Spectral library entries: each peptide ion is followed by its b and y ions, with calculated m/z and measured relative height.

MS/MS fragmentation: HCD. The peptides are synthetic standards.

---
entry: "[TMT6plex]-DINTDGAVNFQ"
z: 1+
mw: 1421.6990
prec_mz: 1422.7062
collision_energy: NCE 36
mz_values: [147.076, 294.145, 345.197, 458.281, 572.324, 673.372, 788.399, 845.420, 916.457, 1015.526, 1129.569, 1276.637]
intensity_values: [4, 5, 100, 35, 39, 15, 76, 57, 53, 13, 10, 1]
ion: ["y1", "y2", "b1", "b2", "b3", "b4", "b5", "b6", "b7", "b8", "b9", "b10"]

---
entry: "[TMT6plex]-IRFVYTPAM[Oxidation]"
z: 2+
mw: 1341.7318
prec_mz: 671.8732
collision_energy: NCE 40
mz_values: [166.053, 237.090, 334.143, 343.254, 373.250, 454.781, 499.355, 505.305, 553.832, 589.350, 646.424, 745.492, 908.556, 1009.603]
intensity_values: [100, 66, 53, 28, 15, 26, 25, 51, 41, 24, 13, 23, 24, 26]
ion: ["y1", "y2", "y3", "b1", "b4^2", "b5^2", "b2", "b6^2", "b7^2", "b8^2", "b3", "b4", "b5", "b6"]

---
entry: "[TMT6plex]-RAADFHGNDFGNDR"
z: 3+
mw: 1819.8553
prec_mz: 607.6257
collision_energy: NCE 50
mz_values: [175.119, 193.639, 229.158, 264.676, 290.146, 322.190, 386.271, 395.724, 404.189, 457.308, 461.210, 464.254, 492.764, 528.346, 549.786, 607.299, 608.279, 643.372, 723.306, 790.441, 837.349, 894.370]
intensity_values: [83, 11, 7, 9, 6, 100, 14, 6, 2, 6, 11, 3, 3, 15, 3, 3, 37, 86, 4, 7, 3, 11]
ion: ["y1", "b1^2", "b2^2", "b3^2", "y2", "b4^2", "b1", "b5^2", "y3", "b2", "y4", "b6^2", "b7^2", "b3", "b8^2", "b9^2", "y5", "b4", "y6", "b5", "y7", "y8"]

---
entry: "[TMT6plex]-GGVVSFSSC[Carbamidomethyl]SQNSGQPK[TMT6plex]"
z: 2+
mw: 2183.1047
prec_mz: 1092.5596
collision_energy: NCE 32
mz_values: [287.192, 344.213, 376.276, 443.282, 473.328, 542.350, 601.387, 629.382, 658.409, 745.441, 776.450, 859.484, 863.482, 950.514, 987.542, 1074.574, 1110.545, 1321.637, 1325.636, 1408.669, 1439.679, 1526.711, 1642.769, 1711.791]
intensity_values: [4, 5, 5, 24, 100, 25, 6, 16, 8, 8, 14, 9, 11, 4, 4, 5, 3, 3, 3, 3, 2, 3, 2, 6]
ion: ["b1", "b2", "y1", "b3", "y2", "b4", "y3", "b5", "y4", "y5", "b6", "y6", "b7", "b8", "y7", "y8", "b9", "y10", "b11", "y11", "b12", "b13", "y13", "b15"]

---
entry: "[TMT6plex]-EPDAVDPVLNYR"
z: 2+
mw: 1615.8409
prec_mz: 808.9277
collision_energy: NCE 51
mz_values: [175.119, 338.182, 359.213, 452.225, 456.266, 565.309, 571.292, 642.330, 664.378, 741.398, 761.430, 856.425]
intensity_values: [71, 22, 83, 15, 8, 8, 100, 54, 3, 8, 56, 39]
ion: ["y1", "y2", "b1", "y3", "b2", "y4", "b3", "b4", "y5", "b5", "y6", "b6"]

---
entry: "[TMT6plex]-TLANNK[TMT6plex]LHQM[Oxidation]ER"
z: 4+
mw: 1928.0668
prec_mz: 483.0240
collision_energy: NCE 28
mz_values: [450.947, 550.845, 579.255, 607.387]
intensity_values: [33, 100, 33, 100]
ion: ["b8^3", "b6^2", "y4", "b7^2"]

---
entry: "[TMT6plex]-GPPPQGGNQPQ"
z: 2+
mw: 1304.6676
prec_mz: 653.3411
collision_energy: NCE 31
mz_values: [147.076, 244.129, 287.192, 384.244, 706.409, 763.430, 820.451, 934.494, 1062.553]
intensity_values: [17, 100, 6, 7, 29, 12, 10, 39, 76]
ion: ["y1", "y2", "b1", "b2", "b5", "b6", "b7", "b8", "b9"]

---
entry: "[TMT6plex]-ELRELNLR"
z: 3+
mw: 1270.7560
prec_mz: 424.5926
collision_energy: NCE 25
mz_values: [175.119, 288.203, 314.703, 359.213, 379.224, 400.741, 402.246, 435.766, 457.283, 472.297, 492.787, 515.330, 549.329, 644.373, 984.568]
intensity_values: [18, 5, 15, 46, 7, 2, 12, 7, 100, 7, 27, 12, 19, 12, 2]
ion: ["y1", "y2", "b3^2", "b1", "b4^2", "y6^2", "y3", "b5^2", "y7^2", "b2", "b6^2", "y4", "b7^2", "y5", "b6"]

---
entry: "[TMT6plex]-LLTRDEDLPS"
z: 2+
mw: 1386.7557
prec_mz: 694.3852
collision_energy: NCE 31
mz_values: [203.103, 316.187, 343.254, 414.761, 456.338, 479.282, 536.795, 557.386, 593.337, 641.864, 828.514, 932.432, 1045.516, 1072.584, 1185.668]
intensity_values: [38, 2, 5, 11, 3, 5, 100, 1, 24, 10, 1, 1, 3, 9, 8]
ion: ["y2", "y3", "b1", "b5^2", "b2", "b6^2", "b7^2", "b3", "b8^2", "b9^2", "b5", "y8", "y9", "b7", "b8"]

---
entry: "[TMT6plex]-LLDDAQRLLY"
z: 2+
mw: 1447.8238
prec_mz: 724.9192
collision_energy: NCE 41
mz_values: [182.081, 295.165, 343.254, 456.338, 521.298, 564.350, 571.365, 577.840, 634.382, 686.392, 692.409, 757.429, 763.446, 878.473, 885.488, 993.500, 1106.584]
intensity_values: [4, 4, 35, 16, 31, 10, 41, 5, 5, 100, 4, 37, 77, 47, 21, 12, 20]
ion: ["y1", "y2", "b1", "b2", "b7^2", "y4", "b3", "b8^2", "b9^2", "b4", "y5", "b5", "y6", "y7", "b6", "y8", "y9"]